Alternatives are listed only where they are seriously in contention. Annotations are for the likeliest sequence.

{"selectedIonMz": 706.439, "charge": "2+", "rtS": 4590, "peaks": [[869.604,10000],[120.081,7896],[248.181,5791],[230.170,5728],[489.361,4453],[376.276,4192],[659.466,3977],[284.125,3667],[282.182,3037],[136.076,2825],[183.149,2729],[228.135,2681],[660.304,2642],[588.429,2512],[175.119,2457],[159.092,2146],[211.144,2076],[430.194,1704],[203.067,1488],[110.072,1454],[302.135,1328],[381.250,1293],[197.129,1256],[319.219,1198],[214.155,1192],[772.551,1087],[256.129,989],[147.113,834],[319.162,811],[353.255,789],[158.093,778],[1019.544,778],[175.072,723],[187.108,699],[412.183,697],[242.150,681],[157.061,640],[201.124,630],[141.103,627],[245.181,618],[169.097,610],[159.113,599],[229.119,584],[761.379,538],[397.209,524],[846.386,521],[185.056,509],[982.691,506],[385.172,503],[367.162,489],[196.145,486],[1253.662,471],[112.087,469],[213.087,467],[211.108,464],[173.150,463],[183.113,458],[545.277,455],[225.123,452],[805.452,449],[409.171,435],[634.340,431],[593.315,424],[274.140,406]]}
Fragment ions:
  376.28 y1+ +K[TMT6plex]
  489.36 y2+ +L
  588.43 y3+ +V
  659.47 y4+ +A
  772.55 y5+ +I
  869.60 y6+ +P
  982.69 y7+ +I
  203.07 b2+ +DS
  302.14 b3+ +V
  430.19 b4+ +Q
  185.06 b2-H2O+
  284.13 b3-H2O+
  412.18 b4-H2O+
  175.07 a2+
  274.14 a3+
  282.18 internal PIA
  381.25 internal PIAV
  230.17 tag ion
Proposed peptides:
1) DSVQIPIAVLK[TMT6plex] - 99%
Molecular formula: C62[13C]4H115N14[15N]O18 | Matched intensity: 46% | Backbone bonds with an ion: 9 of 10 | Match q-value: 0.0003 | Taxon: Drosophila melanogaster | Neutral mass: 1410.863 Da

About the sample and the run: Sample source (organism): Drosophila melanogaster. EdU pulse (about 10 min) or thymidine chase (30 min), formaldehyde fixation, click biotinylation, streptavidin capture; trypsin digestion, TMT10plex labelling, MudPIT LC-MS/MS on Exploris 480 (embryos) or Q Exactive HF (S2 cells), Proteome Discoverer search results. Sample conditions: extract: iPOND streptavidin pull-down of EdU-labelled nascent chromatin; multiplexed conditions: EdU pulse and thymidine chase replicates. Digestion protease: trypsin. Precursors were fragmented using HCD.